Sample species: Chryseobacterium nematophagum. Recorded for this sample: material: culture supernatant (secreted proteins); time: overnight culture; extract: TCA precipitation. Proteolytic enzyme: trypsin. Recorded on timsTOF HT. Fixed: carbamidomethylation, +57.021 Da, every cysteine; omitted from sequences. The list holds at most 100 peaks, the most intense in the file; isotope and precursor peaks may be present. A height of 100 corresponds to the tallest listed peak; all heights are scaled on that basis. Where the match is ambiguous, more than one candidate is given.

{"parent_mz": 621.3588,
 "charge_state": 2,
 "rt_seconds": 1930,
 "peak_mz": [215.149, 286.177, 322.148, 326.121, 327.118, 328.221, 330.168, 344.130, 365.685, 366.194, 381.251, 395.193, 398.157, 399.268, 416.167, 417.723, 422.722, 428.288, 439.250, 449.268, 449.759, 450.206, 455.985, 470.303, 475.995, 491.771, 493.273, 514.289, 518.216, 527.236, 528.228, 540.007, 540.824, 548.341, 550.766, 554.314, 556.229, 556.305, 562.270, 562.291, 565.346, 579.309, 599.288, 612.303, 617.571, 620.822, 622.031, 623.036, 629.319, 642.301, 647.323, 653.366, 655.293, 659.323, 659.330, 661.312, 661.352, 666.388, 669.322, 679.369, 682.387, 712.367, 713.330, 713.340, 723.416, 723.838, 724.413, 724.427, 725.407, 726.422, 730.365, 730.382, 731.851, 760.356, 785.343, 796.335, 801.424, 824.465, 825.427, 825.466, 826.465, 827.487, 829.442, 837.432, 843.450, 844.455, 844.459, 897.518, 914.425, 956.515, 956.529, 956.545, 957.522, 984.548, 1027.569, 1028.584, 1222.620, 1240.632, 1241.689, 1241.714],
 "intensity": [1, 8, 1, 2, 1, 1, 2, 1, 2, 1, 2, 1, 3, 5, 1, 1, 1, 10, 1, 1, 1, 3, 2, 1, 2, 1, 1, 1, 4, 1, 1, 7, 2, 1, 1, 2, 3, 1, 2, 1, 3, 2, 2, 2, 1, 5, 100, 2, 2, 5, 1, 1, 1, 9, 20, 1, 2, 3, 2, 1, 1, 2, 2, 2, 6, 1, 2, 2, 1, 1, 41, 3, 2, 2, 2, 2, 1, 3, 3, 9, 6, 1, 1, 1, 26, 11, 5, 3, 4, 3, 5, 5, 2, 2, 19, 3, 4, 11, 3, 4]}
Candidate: TLAIIAPSHYR, 0.99
Molecular formula: C57H92N16O15
Calculated mass: 1240.6928 Da
Intensity explained: 32%
Peaks accounted for:
562.270	y(4)
659.323	y(5)
330.168	y(5)²⁺
730.365	y(6)
365.685	y(6)²⁺
843.450	y(7)
956.529	y(8)
1027.569	y(9)
514.289	y(9)²⁺
286.177	b(3)
399.268	b(4)
642.301	y(5)-NH3
713.340	y(6)-NH3
825.427	y(7)-H2O
381.251	b(4)-H2O
844.455	y(7) M+1
844.459	y(7) M+1